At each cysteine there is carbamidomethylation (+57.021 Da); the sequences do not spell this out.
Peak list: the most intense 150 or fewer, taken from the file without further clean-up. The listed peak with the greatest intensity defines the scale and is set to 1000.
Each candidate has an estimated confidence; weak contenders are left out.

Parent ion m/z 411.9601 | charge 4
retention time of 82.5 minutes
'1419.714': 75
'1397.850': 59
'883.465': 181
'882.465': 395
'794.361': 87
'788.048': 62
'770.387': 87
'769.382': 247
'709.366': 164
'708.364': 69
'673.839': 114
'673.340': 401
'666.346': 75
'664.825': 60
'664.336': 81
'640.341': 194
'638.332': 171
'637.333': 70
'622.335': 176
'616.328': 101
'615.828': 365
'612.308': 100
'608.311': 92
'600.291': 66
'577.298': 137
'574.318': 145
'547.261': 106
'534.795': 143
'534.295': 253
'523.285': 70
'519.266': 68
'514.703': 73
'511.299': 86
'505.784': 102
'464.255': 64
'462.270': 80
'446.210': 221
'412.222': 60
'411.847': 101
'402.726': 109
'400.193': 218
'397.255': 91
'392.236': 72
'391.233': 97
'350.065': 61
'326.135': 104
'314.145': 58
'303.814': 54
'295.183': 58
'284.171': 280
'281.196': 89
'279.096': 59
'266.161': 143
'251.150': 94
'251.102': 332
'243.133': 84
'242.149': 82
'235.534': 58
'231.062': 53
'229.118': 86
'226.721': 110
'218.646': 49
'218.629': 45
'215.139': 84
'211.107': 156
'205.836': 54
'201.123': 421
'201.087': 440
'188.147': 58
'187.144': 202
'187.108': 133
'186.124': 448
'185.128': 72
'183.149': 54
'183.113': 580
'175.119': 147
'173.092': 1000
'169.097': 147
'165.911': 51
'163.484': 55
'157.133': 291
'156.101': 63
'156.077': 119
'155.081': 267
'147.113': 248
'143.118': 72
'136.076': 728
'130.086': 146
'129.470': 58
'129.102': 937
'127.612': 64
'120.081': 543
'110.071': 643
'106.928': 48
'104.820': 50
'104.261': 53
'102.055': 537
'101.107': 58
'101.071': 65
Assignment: AEVDYGKLEENLHK, 99%
Mods: none | Elemental formula: C72H113N19O25 | Calculated monoisotopic mass: 1643.8155 Da | Error: -2.6 ppm | Share of listed intensity explained: 50% | Backbone bonds with an ion: 12 of 13 | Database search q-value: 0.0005 | Source protein: 4-hydroxy-2-oxoglutarate aldolase, mitochondrial (HOGA1, Q86XE5) | Protein positions: 50-63 | Neutral mass: 1643.811 Da | Specificity: one end was not made by the enzyme
Identified fragments:
147.113	y1
284.171	y2
397.255	y3
511.299	y4
640.341	y5
769.382	y6
882.465	y7
505.784	y8++
534.295	y9++
615.828	y10++
673.340	y11++
201.087	b2
129.102	y1-H2O
130.086	y1-NH3
266.161	y2-H2O
622.335	y5-H2O
664.336	y11-H2O++
664.825	y11-NH3++
173.092	a2
462.270	internal YGKL
101.107	immonium K
102.055	immonium E
110.071	immonium H
136.076	immonium Y
534.795	y9++ iso1
616.328	y10++ iso1
673.839	y11++ iso1
770.387	y6 iso1
883.465	y7 iso1

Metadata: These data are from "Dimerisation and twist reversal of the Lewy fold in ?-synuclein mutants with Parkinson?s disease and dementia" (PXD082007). Sample source (organism): Homo sapiens. Recorded for this sample: material: brain; extract: sarkosyl-insoluble fraction; clinical group: Parkinson's disease; method: label-free LC-MS/MS, Q Exactive Plus. Protein digestion was performed with trypsin. Fragmentation technique: HCD.